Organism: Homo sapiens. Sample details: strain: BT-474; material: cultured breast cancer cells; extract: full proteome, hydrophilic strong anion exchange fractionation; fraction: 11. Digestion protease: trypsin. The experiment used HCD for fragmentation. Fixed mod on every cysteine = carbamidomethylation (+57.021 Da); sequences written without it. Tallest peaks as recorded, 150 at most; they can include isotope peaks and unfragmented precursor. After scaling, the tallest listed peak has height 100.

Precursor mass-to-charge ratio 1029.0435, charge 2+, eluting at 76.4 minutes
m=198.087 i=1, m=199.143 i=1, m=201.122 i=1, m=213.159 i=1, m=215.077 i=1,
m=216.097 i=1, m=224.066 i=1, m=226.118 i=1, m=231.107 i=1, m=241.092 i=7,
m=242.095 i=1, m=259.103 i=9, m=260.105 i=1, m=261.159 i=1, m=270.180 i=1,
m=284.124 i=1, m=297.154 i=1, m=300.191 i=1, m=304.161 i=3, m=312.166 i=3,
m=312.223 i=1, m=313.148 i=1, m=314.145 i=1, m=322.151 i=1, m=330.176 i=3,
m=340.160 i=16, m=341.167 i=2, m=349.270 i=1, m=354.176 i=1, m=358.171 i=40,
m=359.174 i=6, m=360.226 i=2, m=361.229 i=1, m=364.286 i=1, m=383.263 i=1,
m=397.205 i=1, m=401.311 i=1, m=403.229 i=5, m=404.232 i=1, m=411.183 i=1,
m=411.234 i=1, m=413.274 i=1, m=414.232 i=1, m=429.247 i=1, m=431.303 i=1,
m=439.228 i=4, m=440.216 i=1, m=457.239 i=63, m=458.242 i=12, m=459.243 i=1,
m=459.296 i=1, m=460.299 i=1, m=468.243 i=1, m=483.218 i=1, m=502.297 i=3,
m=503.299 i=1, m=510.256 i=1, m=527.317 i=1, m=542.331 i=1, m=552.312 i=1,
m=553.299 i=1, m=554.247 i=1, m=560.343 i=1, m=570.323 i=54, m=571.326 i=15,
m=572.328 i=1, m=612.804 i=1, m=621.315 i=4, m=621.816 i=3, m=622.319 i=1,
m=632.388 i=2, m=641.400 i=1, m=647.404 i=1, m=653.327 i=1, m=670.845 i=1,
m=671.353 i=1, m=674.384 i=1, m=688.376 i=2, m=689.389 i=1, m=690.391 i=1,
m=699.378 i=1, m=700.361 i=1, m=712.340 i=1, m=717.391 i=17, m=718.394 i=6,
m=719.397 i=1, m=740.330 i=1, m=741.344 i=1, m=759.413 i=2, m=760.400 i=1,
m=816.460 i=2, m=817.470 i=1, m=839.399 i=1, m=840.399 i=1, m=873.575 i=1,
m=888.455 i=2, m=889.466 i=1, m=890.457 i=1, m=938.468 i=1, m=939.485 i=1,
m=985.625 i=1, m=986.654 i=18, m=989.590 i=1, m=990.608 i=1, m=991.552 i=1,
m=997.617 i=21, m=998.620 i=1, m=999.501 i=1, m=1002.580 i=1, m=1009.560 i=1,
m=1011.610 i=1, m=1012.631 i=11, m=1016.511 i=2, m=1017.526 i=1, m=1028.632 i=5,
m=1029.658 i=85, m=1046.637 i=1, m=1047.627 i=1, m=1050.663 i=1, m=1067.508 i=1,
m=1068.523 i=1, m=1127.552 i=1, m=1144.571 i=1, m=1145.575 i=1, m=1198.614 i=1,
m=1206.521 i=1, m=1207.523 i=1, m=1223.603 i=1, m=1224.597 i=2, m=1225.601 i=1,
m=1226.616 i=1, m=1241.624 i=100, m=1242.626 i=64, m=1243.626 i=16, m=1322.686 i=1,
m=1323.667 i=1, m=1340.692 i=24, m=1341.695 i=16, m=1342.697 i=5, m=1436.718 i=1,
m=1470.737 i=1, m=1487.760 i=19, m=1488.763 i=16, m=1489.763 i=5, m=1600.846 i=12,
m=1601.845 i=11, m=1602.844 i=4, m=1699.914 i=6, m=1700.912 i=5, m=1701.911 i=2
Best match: [+43.0058]-NTVVLFVPQQEAWVVER
How sure: near certain
Mods: carbamylation on the N-terminus
Calculated monoisotopic mass: 2056.0742 Da
Precursor mass error: -0.8 ppm
Matched intensity: 77%
Source protein: Stomatin-like protein 2, mitochondrial (STOML2, Q9UJZ1)
Organism: Homo sapiens
Measured neutral mass: 2056.072 Da
Marked peaks:
mz,ion
199.14,VV internal
201.12,TV internal
213.16,VL internal
226.12,PQ internal
231.11,a2
241.09,b2-18
242.10,b2-18 iso1
259.10,b2
260.11,b2 iso1
261.16,LF internal
300.19,TVV internal
304.16,y2
330.18,a3
340.16,b3-18
341.17,b3-18 iso1
354.18,PQQ internal
358.17,b3
359.17,b3 iso1
360.23,VLF internal
361.23,VLF internal iso1
403.23,y3
404.23,y3 iso1
413.27,TVVL internal
429.25,a4
439.23,b4-18
440.22,b4-17
457.24,b4
458.24,b4 iso1
459.24,b4 iso2
459.30,VVLF internal
460.30,VVLF internal iso1
483.22,PQQE internal
502.30,y4
503.30,y4 iso1
542.33,a5
552.31,b5-18
553.30,b5-17
570.32,b5
571.33,b5 iso1
572.33,b5 iso2
612.80,y10-17(2+)
621.32,y10(2+)
621.82,y10(2+) iso1
622.32,y10(2+) iso2
670.85,y11(2+)
688.38,y5
699.38,b6-18
700.36,b6-17
717.39,b6
718.39,b6 iso1
719.40,b6 iso2
740.33,PQQEAW internal
759.41,y6
816.46,b7
817.47,b7 iso1
888.46,y7
1016.51,y8
1127.55,y9-17
1144.57,y9
1145.58,y9 iso1
1223.60,y10-18
1224.60,y10-17
1225.60,y10-17 iso1
1226.62,y10-17 iso2
1241.62,y10
1242.63,y10 iso1
1243.63,y10 iso2
1322.69,y11-18
1323.67,y11-17
1340.69,y11
1341.70,y11 iso1
1342.70,y11 iso2
1470.74,y12-17
1487.76,y12
1488.76,y12 iso1
1489.76,y12 iso2
1600.85,y13
1601.85,y13 iso1
1602.84,y13 iso2
1699.91,y14
1700.91,y14 iso1
1701.91,y14 iso2